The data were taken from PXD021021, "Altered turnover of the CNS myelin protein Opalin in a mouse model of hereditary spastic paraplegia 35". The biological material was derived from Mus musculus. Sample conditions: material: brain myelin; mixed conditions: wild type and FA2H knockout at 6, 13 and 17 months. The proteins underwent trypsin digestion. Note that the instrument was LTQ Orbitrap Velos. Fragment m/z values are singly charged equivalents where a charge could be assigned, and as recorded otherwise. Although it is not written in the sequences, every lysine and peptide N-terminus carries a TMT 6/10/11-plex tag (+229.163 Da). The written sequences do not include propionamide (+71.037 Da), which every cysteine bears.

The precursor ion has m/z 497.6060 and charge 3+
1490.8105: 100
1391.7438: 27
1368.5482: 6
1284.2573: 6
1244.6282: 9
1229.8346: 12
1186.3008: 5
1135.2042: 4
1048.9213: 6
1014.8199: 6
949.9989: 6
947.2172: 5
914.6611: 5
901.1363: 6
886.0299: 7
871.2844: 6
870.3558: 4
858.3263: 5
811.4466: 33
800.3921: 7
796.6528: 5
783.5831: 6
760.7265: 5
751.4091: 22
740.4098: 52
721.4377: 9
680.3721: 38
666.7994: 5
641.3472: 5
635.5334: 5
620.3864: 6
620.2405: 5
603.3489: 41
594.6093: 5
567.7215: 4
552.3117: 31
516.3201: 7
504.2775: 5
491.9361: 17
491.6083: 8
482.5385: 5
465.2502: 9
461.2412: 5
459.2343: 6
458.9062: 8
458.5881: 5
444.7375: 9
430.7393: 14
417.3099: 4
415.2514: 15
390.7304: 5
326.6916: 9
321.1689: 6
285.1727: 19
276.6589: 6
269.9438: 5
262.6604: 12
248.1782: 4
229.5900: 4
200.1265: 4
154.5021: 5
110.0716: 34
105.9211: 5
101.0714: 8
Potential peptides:
* GQHQAHSLERV (99%)
Modifications: only the fixed ones
Chemical formula: C60[13C]4H104N21[15N]O19
Explained intensity: 56%
Protein: Myelin proteolipid protein (Plp1, P60202)
Protein positions: 128-138
Organism: Mus musculus
Neutral mass: 1489.796 Da
Peak annotations: 516.3201 (y_4); 603.3489 (y_5); 740.4098 (y_6); 811.4466 (y_7); 415.2514 (b_2); 552.3117 (b_3); 276.6589 (b_3++); 680.3721 (b_4); 751.4091 (b_5); 444.7375 (b_6++); 491.6083 (p-H2O+++); 491.9361 (p-NH3+++); 1490.8105 (p); 101.0714 (imm. Q); 110.0716 (imm. H)